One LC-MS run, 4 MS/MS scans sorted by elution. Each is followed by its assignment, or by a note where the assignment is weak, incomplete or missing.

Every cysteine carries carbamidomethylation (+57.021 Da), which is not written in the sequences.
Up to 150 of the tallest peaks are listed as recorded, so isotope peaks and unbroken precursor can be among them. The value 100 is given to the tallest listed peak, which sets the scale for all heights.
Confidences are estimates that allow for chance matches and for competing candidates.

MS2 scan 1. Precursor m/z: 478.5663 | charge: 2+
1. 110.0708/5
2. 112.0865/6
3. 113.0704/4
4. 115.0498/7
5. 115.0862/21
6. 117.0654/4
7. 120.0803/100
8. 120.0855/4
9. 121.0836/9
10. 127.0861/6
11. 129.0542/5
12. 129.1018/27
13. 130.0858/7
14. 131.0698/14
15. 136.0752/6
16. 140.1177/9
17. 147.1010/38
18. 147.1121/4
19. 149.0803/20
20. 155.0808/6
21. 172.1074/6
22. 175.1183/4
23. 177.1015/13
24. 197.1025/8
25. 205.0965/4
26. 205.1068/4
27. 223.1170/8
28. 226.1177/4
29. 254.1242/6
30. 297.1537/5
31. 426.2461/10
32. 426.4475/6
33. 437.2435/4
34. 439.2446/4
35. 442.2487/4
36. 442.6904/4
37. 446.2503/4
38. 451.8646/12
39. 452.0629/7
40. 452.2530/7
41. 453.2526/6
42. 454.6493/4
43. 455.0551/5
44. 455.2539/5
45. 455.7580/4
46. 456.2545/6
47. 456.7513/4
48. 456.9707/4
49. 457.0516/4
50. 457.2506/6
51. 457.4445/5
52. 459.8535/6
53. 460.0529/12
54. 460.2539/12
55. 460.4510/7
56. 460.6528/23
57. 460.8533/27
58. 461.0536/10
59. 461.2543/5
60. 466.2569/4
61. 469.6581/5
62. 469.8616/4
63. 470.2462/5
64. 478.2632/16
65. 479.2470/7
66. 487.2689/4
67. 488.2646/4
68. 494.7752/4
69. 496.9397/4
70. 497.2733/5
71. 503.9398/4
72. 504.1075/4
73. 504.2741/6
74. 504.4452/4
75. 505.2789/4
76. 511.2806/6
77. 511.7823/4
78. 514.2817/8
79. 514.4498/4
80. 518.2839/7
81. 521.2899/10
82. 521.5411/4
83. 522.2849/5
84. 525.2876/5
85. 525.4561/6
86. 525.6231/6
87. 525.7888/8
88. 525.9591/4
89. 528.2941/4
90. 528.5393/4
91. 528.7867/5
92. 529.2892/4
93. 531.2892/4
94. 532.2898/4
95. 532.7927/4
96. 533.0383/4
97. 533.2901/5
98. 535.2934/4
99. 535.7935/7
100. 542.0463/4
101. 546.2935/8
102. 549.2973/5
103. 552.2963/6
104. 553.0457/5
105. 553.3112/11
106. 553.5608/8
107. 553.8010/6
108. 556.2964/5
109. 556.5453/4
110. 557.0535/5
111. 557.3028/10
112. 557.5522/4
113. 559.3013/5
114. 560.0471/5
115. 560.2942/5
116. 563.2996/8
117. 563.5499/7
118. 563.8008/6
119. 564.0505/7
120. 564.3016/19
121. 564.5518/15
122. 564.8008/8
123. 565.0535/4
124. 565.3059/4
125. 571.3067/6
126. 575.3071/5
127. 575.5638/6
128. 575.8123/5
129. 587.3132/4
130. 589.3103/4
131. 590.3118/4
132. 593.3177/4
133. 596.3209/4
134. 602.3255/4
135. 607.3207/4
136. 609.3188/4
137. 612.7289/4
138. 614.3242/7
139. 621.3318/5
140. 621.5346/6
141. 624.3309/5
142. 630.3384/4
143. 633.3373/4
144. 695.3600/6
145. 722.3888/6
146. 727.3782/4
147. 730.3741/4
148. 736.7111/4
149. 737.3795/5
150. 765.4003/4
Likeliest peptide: no confident match

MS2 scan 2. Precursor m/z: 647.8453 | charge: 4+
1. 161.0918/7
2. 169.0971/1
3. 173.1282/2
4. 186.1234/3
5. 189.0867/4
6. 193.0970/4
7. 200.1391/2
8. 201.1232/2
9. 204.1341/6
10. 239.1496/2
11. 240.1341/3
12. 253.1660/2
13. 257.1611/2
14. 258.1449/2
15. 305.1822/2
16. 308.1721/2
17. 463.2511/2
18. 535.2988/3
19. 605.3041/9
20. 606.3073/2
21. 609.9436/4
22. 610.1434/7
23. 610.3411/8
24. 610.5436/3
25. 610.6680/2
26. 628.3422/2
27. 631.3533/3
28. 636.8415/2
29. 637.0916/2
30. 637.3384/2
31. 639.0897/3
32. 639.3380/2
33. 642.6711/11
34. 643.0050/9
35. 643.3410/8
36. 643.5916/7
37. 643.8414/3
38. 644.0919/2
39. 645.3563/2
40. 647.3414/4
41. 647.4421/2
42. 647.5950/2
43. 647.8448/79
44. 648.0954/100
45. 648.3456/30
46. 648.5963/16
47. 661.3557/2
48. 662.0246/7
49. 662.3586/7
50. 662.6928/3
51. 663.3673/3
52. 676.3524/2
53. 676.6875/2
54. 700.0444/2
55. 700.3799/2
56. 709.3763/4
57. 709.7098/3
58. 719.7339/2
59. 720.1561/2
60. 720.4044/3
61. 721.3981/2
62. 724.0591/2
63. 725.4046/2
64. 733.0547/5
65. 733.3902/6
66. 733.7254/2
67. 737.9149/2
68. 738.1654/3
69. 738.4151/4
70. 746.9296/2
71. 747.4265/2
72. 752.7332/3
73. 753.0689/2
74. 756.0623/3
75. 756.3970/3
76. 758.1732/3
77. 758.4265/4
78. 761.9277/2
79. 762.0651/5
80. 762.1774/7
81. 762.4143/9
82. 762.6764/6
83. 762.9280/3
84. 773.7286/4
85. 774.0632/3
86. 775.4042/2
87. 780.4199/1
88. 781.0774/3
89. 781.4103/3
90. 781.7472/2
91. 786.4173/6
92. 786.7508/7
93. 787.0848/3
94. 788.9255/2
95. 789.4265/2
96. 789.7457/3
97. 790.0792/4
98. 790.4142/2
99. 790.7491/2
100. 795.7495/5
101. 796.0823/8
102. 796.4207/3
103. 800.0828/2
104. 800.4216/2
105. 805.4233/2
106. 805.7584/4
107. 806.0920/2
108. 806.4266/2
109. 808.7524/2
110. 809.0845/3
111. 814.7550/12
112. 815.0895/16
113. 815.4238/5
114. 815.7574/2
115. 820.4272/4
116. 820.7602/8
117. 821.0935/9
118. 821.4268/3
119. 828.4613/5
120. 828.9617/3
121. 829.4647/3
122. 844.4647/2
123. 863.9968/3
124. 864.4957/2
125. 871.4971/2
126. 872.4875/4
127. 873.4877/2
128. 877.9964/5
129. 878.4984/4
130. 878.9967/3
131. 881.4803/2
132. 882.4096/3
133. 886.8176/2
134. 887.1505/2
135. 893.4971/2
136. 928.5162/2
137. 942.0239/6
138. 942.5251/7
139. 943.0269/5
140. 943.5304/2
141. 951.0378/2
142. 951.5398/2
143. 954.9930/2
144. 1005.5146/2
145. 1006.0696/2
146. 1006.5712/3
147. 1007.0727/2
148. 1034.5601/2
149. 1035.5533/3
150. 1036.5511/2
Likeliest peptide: LRGYDYGGIFRGIVRSDTVASTGK (70%) or none of these (30%)
Peak labels: 186.1234 [y2-H2O], 204.1341 [y2], 240.1341 [int VAS-H2O], 253.1660 [b2-NH3], 258.1449 [int VAS], 305.1822 [y3], 463.2511 [y5], 605.3041 [b5], 606.3073 [b5 13C], 637.3384 [y13-NH3++], 642.6711 [b17+++], 643.0050 [b17+++ 13C], 643.3410 [b17+++ 13C2], 643.5916 [p-NH3++++], 643.8414 [p-NH3++++ 13C], 644.0919 [p-NH3++++ 13C2], 645.3563 [y7-H2O], 647.8448 [p++++], 648.0954 [p++++ 13C], 648.3456 [p++++ 13C2], 648.5963 [p++++ 13C3], 662.0246 [y19+++], 662.3586 [y19+++ 13C], 662.6928 [y19+++ 13C2], 676.3524 [b18+++], 676.6875 [b18+++ 13C], 709.3763 [b19+++], 709.7098 [b19+++ 13C], 733.0547 [b20+++], 733.3902 [b20+++ 13C], 733.7254 [b20+++ 13C2], 762.0651 [b21+++], 773.7286 [y22+++], 774.0632 [y22+++ 13C], 788.9255 [y15-NH3++], 789.4265 [y15-NH3++ 13C], 795.7495 [b22+++], 796.0823 [b22+++ 13C], 796.4207 [b22+++ 13C2], 814.7550 [b23+++], 815.0895 [b23+++ 13C], 815.4238 [b23+++ 13C2], 815.7574 [b23+++ 13C3], 882.4096 [b8], 954.9930 [b17-NH3++], 1005.5146 [b18-NH3++]

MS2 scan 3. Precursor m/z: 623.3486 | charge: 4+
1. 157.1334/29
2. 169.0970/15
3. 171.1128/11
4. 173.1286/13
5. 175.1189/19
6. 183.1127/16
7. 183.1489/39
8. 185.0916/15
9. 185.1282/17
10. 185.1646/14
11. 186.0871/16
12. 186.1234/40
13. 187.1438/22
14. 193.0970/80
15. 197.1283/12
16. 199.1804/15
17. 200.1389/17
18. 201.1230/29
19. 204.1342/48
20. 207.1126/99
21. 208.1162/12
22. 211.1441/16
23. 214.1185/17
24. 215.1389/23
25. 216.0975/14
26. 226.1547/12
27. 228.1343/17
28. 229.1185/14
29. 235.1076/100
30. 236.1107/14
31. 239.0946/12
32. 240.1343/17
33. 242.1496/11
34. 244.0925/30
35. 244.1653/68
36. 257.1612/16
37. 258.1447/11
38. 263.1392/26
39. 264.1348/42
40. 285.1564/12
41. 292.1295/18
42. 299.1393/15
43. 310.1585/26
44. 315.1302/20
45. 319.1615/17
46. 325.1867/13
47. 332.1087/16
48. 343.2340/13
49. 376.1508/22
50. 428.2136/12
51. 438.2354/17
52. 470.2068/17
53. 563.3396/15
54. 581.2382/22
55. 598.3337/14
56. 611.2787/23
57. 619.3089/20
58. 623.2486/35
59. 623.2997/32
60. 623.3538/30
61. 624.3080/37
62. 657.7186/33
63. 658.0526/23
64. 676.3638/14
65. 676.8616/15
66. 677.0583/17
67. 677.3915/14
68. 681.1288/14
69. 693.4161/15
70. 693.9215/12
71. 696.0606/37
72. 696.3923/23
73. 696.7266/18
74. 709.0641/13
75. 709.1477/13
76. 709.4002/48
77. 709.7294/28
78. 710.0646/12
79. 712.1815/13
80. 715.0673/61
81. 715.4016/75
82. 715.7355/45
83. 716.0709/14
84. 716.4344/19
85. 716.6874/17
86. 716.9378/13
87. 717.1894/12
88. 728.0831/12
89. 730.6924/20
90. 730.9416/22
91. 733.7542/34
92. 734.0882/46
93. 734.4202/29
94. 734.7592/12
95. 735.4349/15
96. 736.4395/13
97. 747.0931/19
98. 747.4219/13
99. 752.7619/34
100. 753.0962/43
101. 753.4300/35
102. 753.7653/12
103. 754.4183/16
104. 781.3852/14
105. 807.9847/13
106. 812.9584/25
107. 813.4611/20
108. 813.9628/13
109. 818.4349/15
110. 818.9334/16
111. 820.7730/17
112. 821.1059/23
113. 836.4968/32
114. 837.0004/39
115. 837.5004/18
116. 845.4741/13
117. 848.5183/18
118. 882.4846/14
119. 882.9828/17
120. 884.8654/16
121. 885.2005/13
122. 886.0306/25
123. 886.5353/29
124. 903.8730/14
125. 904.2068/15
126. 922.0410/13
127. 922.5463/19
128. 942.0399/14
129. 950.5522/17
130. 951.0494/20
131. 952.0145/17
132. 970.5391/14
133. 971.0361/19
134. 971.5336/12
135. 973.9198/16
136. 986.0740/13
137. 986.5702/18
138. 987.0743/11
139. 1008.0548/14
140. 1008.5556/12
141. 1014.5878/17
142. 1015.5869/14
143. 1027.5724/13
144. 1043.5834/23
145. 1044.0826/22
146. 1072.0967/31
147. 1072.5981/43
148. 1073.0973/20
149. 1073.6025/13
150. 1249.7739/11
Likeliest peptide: no reliable match

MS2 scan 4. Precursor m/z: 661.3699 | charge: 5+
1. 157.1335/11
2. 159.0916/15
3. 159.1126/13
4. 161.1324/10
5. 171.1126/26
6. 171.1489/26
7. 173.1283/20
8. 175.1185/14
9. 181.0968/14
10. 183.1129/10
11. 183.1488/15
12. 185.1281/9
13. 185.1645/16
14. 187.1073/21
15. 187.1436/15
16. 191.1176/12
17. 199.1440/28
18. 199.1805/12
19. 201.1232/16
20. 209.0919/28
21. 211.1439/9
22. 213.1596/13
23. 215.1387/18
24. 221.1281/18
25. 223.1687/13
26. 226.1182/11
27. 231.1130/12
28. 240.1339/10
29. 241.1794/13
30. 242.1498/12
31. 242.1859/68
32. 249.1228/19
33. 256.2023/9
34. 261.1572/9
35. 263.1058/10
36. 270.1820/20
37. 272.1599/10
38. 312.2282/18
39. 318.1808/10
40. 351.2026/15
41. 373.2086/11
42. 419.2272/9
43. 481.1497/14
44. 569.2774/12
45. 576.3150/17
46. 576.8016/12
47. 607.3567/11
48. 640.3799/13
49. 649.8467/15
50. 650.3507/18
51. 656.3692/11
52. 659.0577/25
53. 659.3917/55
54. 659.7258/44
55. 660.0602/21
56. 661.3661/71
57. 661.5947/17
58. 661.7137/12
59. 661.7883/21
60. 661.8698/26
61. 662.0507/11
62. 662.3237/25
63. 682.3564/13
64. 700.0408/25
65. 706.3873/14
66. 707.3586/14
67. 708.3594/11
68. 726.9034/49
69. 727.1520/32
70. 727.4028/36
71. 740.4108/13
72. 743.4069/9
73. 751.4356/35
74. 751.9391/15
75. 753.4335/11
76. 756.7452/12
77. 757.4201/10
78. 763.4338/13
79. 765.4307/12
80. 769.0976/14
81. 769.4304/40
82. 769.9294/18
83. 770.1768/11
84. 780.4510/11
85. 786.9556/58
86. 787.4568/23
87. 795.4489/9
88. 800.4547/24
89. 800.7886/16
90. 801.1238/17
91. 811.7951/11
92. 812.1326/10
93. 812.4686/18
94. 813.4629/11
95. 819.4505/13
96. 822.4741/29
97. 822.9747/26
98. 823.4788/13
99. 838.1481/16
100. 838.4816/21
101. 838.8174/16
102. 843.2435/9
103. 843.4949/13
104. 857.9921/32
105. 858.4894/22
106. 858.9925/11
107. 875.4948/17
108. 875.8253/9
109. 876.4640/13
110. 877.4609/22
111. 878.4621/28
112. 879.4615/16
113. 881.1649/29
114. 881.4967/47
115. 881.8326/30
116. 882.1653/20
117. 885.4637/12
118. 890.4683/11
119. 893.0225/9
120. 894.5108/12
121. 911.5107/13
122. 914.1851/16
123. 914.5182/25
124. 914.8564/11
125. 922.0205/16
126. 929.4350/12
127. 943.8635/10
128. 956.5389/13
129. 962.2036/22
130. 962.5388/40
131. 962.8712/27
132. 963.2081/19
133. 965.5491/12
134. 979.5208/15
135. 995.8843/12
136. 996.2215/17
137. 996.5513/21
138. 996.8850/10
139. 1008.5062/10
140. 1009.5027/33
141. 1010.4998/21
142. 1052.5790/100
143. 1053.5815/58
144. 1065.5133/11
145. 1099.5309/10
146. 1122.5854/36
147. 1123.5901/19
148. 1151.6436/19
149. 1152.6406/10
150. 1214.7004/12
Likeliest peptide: VAFTGSVEIGRIVMQAAATSNLKRVSLELGGK (90%)
Peak labels: 171.1126 [b2], 187.1073 [y2-NH3], 261.1572 [y3], 318.1808 [b3], 419.2272 [b4], 656.3692 [b13-H2O++], 661.3661 [p^5], 751.4356 [y14++], 751.9391 [y14++ 13C], 786.9556 [y15++], 787.4568 [y15++ 13C], 800.4547 [y23+++], 800.7886 [y23+++ 13C], 801.1238 [y23+++ 13C2], 822.4741 [y16++], 822.9747 [y16++ 13C], 823.4788 [y16++ 13C2], 838.1481 [y24+++], 838.4816 [y24+++ 13C], 838.8174 [y24+++ 13C2], 857.9921 [y17++], 858.4894 [y17++ 13C], 858.9925 [y17++ 13C2], 881.1649 [y25+++], 881.4967 [y25+++ 13C], 881.8326 [y25+++ 13C2], 882.1653 [y25+++ 13C3], 914.1851 [y26+++], 914.5182 [y26+++ 13C], 914.8564 [y26+++ 13C2], 922.0205 [y18++], 962.2036 [y28+++], 962.5388 [y28+++ 13C], 962.8712 [y28+++ 13C2], 963.2081 [y28+++ 13C3], 995.8843 [y29+++], 996.2215 [y29+++ 13C], 996.5513 [y29+++ 13C2], 996.8850 [y29+++ 13C3]

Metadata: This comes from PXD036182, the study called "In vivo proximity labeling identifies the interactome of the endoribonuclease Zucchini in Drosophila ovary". The sample comes from Drosophila melanogaster. Digest: trypsin. Which instrument and fragmentation? Orbitrap Eclipse and HCD.